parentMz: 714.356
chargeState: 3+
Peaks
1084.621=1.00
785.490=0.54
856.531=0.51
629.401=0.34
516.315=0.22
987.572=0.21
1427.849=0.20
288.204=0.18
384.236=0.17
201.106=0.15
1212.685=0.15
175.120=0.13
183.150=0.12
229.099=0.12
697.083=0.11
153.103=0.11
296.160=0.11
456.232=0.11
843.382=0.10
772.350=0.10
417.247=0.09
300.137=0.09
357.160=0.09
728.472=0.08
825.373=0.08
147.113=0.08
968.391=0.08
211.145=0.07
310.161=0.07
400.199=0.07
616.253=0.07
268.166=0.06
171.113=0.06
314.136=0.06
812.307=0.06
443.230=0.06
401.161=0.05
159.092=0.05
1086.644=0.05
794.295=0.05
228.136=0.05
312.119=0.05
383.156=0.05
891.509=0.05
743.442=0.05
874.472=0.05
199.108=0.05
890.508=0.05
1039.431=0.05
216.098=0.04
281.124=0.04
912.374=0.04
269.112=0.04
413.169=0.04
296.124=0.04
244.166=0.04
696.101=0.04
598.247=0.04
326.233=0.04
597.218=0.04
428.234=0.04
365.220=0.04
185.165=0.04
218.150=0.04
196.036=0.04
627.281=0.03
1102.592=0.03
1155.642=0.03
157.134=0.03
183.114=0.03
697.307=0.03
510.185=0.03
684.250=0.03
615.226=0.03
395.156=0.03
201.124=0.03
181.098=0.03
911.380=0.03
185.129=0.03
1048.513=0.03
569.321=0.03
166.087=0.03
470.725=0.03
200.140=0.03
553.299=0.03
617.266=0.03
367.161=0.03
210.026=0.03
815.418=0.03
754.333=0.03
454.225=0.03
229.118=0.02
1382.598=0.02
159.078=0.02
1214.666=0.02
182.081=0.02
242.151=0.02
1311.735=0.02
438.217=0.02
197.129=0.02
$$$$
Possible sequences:
  (fo)-ADPTDSSQVGAPMAGVLVELR, probability 0.85
Elemental formula: C90H149N25O33S | Theoretical neutral mass: 2140.0470 Da | Share of listed intensity explained: 62% | Source protein: Pyruvate carboxylase (SMACR_05967, A0A8S8ZUM7) | Residues: 1074-1094 | Protein's organism: Sordaria macrospora | Residues the ladder does not order: A1-P3, D5-S6, S7-Q8, G10-A11
Fragment ions: int(PT-CO) = 171.113; y1 = 175.120; int(PT-H2O) = 181.098; int(PT) = 199.108; int(QV-CO) = 200.140; int(PM-CO) = 201.106; int(VE-CO) = 201.124; int(SQ) = 216.098; int(QV) = 228.136; int(PM) = 229.099; int(VE) = 229.118; y2 = 288.204; int(DPT-H2O) = 296.124; int(APM) = 300.137; b3 = 312.119; int(DPT) = 314.136; int(GAPM) = 357.160; b4-H2O = 395.156; b4 = 413.169; y3 = 417.247; int(PMAGV) = 456.232; b5-H2O = 510.185; y4 = 516.315; y11-H2O²⁺ = 569.321; b6-H2O = 597.218; b6 = 615.226; y5 = 629.401; b7-H2O = 684.250; y6 = 728.472; y7 = 785.490; b8-H2O = 812.307; y8 = 856.531; b9-H2O = 911.380; b9-NH3 = 912.374; b10-H2O = 968.391; y9 = 987.572; b11-H2O = 1039.431; y10 = 1084.621; y12 = 1212.685; y13 = 1311.735

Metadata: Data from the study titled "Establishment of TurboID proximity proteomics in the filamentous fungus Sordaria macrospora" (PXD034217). Sample: Sordaria macrospora. Sample details: material: mycelium; medium: Sordaria Westergaard's medium with 50 nM biotin and 40 mg/L arginine; time: 4 days growth; treatment: biotin boost 10 µM, 30 min; extract: biotin affinity purification (Strep-Tactin). Digested with trypsin. Instrument used: Q Exactive HF. The peak lists were processed by MaxQuant, which moves fragments of known charge to their 1+ m/z.